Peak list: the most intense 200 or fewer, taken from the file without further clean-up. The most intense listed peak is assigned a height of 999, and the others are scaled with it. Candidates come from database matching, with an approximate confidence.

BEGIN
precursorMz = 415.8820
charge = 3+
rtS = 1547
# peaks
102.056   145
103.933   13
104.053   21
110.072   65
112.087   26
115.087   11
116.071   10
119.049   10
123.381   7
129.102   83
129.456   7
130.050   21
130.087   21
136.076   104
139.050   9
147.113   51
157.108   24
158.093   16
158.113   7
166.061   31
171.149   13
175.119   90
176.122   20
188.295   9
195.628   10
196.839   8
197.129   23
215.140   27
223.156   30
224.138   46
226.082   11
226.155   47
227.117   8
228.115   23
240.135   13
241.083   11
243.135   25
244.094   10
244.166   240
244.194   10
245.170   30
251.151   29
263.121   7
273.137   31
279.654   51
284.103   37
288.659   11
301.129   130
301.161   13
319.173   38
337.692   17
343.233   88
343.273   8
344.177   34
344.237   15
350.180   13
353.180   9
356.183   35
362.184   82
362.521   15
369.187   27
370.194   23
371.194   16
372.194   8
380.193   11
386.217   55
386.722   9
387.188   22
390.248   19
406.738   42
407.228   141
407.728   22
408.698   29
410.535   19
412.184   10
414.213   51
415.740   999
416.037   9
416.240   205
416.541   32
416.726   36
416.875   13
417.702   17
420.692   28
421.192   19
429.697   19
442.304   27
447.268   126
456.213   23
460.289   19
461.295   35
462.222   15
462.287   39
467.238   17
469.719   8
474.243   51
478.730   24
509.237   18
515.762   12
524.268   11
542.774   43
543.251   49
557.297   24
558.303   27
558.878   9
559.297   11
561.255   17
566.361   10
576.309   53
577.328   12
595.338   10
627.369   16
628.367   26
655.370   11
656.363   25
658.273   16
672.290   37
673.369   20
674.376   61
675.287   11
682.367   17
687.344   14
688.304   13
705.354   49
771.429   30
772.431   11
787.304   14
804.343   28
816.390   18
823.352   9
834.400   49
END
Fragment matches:
102.056 → imm E
129.102 → y1-H2O
130.087 → y1-NH3
147.113 → y1
226.155 → y2-H2O
240.135 → b2-H2O
244.166 → y2
245.170 → y2 M+1
343.233 → y3
344.237 → y3 M+1
387.188 → b3
442.304 → y4
456.213 → b4-H2O
543.251 → b5-H2O
561.255 → b5
658.273 → b6-NH3
675.287 → b6
787.304 → b7-NH3
804.343 → b7
Candidate: KEESSNEVVPK
ID confidence: almost certain
Monoisotopic mass: 1244.6248 Da | Error: -0.5 ppm | Bonds covered: 7 of 10 | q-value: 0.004 | Precursor neutral mass: 1244.624 Da
Probably mixed in: YHIEEEGSRK, charge 3, m/z 416.54; its peaks: b2 301.129, y3 390.248, b3 414.213, y4 447.268, y5 576.309, y6 705.354, y7 834.400

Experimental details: Digest: trypsin. MS2 fragmentation method: HCD.